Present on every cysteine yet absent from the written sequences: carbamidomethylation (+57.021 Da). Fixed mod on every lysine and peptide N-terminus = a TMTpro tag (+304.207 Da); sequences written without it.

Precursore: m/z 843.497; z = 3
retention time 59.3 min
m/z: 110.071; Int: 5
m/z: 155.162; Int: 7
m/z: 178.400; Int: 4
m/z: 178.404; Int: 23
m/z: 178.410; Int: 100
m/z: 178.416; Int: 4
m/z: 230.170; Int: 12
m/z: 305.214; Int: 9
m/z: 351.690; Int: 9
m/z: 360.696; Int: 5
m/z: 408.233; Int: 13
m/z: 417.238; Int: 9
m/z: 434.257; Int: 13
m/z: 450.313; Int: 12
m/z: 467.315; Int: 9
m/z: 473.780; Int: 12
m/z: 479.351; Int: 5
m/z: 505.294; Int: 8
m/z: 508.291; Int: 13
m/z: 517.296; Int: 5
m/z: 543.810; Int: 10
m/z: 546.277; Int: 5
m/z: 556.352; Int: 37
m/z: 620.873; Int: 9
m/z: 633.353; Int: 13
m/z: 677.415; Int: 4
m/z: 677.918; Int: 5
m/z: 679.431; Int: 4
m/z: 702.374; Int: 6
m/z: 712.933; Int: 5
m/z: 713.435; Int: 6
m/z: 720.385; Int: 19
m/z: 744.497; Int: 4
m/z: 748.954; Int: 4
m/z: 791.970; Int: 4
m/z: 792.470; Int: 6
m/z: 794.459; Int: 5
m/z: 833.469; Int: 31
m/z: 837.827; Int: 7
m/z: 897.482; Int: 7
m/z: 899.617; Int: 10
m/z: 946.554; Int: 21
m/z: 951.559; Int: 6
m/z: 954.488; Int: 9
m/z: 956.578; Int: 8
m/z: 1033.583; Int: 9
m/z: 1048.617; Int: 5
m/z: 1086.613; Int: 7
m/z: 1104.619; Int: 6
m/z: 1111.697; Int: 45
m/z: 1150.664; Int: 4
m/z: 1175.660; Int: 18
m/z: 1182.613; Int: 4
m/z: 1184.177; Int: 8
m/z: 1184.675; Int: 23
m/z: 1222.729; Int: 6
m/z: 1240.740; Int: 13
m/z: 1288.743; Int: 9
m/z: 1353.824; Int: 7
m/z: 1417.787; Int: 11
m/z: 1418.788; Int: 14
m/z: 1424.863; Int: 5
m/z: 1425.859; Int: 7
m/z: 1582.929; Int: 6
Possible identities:
1. EAQSLISAAIEP(ox)DKK - leaning, 75%
Observed mass: 2527.469 Da
Ion assignments:
1111.70: y4+
556.35: y4++
1240.74: y5+
620.87: y5++
1353.82: y6+
677.42: y6++
1424.86: y7+
712.93: y7++
1582.93: y9+
791.97: y9++
434.26: b1+
505.29: b2+
633.35: b3+
720.39: b4+
833.47: b5+
946.55: b6+
1033.58: b7+
1104.62: b8+
1175.66: b9+
1288.74: b10+
1417.79: b11+
1222.73: y5-H2O+
702.37: b4-H2O+
1086.61: b8-H2O+
837.83: precursor-NH3+++
305.21: whole tag
677.92: y6++ isotope
713.44: y7++ isotope
792.47: y9++ isotope
1418.79: b11+ isotope
1425.86: y7+ isotope

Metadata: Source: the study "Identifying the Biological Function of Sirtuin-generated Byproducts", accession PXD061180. Biological source: Homo sapiens. Recorded for this sample: strain: HCT116; material: cell lysate; extract: soluble fraction after 48-58 °C heat gradient; multiplexed treatments: water control, O-acetyl-ADP-ribose, ADP-ribose, nicotinamide, NAD, AMP (1 mM each). Protease used: trypsin. Acquired on Orbitrap Fusion Lumos with HCD.